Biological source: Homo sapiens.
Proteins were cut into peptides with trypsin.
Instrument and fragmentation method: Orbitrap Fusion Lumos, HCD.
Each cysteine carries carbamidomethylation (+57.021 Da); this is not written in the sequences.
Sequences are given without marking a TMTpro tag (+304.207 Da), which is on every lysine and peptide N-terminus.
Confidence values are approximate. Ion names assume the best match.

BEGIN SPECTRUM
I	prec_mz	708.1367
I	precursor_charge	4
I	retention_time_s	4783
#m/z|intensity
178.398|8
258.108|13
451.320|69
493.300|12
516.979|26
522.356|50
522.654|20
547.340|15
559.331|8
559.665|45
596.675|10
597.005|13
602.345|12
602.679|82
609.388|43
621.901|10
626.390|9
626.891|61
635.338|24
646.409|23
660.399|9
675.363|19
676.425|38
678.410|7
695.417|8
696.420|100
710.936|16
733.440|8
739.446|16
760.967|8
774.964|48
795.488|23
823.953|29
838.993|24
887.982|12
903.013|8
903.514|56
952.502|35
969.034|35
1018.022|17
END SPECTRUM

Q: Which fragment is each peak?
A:
  451.320 y1
  522.356 y2
  609.388 y3
  696.420 y4
  795.488 y5
  547.340 b2
  646.409 b3
  733.440 b4
  626.891 b6(2+)
  676.425 b7(2+)
  823.953 b10(2+)
  887.982 b11(2+)
  952.502 b12(2+)
  1018.022 b13(2+)
  678.410 y4-H2O
  710.936 b8-H3PO4(2+)
  739.446 b9-H3PO4(2+)
  774.964 b10-H3PO4(2+)
  838.993 b11-H3PO4(2+)
  903.514 b12-H3PO4(2+)
  969.034 b13-H3PO4(2+)
  258.108 QE internal

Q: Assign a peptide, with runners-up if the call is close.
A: ELVSSKVS[Phospho]GAQEMVSSAK - 95%

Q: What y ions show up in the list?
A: y1, y2, y3, y4 and y5.

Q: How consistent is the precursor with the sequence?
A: Computed m/z 708.1367, giving 0.0 ppm error.

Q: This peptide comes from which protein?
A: Perilipin-3 (PLIN3, O60664), residues 123 to 140.

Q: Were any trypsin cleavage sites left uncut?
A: Yes; the enzyme missed 1, after K6.